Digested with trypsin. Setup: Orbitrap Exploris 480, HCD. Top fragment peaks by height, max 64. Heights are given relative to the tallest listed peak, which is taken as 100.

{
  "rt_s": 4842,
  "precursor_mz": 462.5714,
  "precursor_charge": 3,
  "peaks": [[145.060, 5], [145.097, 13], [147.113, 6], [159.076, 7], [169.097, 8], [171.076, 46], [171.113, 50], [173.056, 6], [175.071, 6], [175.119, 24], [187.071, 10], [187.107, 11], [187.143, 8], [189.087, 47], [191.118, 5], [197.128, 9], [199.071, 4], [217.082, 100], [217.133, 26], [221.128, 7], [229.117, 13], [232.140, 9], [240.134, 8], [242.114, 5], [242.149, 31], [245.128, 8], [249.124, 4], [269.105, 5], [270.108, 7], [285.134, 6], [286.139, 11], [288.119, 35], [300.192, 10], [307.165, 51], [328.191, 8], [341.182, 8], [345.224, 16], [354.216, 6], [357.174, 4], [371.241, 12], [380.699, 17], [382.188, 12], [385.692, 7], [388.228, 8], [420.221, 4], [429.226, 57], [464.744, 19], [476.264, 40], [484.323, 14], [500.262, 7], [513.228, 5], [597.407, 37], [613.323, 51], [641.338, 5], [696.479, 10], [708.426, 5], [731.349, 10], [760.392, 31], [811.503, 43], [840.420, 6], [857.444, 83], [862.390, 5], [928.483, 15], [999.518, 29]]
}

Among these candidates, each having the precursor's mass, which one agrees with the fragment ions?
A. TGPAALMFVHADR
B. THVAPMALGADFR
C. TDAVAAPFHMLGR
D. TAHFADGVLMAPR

The answer is C, TDAVAAPFHMLGR.

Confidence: 0.99
Identified fragments: 159.076 internal DA-28, 169.097 internal AP, 171.113 internal AV, 175.119 y1, 187.071 internal DA, 189.087 a2, 199.071 b2-18, 217.082 b2, 217.133 internal PF-28, 232.140 y2, 240.134 internal AAP, 242.149 internal AVA, 245.128 internal PF, 269.105 internal HM, 270.108 b3-18, 285.134 internal FH, 286.139 internal DAV, 288.119 b3, 307.165 y5^2+, 345.224 y3, 357.174 internal DAVA, 380.699 y6^2+, 382.188 internal PFH, 429.226 y7^2+, 464.744 y8^2+, 476.264 y4, 500.262 y9^2+, 513.228 internal PFHM, 613.323 y5, 760.392 y6, 840.420 y7-17, 857.444 y7, 928.483 y8, 999.518 y9